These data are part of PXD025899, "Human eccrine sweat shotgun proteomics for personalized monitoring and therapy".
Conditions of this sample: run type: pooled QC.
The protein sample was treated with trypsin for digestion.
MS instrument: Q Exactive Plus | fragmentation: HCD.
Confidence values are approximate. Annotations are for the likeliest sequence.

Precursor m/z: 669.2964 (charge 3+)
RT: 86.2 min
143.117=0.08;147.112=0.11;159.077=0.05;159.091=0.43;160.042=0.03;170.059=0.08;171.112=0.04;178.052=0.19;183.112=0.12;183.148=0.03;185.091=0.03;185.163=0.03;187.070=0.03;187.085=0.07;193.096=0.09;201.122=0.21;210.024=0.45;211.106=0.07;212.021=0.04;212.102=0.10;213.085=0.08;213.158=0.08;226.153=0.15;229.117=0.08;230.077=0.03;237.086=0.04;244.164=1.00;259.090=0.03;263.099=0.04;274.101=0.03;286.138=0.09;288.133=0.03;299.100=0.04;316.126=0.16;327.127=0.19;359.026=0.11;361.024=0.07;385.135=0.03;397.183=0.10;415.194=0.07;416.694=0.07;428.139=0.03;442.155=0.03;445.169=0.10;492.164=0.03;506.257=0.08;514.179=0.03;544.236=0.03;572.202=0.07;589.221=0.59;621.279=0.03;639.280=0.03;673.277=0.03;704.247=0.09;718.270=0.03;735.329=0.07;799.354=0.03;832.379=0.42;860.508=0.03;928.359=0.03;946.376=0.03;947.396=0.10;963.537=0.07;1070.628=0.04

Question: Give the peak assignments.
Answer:
ion	m/z
y2	244.164
internal-PNDFD	589.221
immonium W	159.091
y7	832.379
a2	201.122
internal-DPN	327.127
internal-WE	316.126
y2-H2O	226.153
y1	147.112
internal-PN	212.102
y8	947.396
internal-WEE	445.169
b3-H2O	397.183
internal-DGL	286.138
internal-GL-CO	143.117
b2	229.117
internal-DP	213.085
y4	506.257
b3	415.194
y6	735.329
y7(2+)	416.694
b2-H2O	211.106
internal-DF	263.099
internal-GL	171.112
b4	544.236
internal-DP-CO	185.091
internal-DPND	442.155
internal-ND	230.077
b8-H2O	928.359
internal-EE	259.090
b8	946.376
y5	621.279
internal-TDG	274.101
b5	673.277
internal-WE-CO	288.133

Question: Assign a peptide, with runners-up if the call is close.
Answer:
1. EVWEETDGLDPNDFDPK, near certain

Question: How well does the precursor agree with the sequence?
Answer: Computed m/z 669.2936, giving +4.2 ppm error.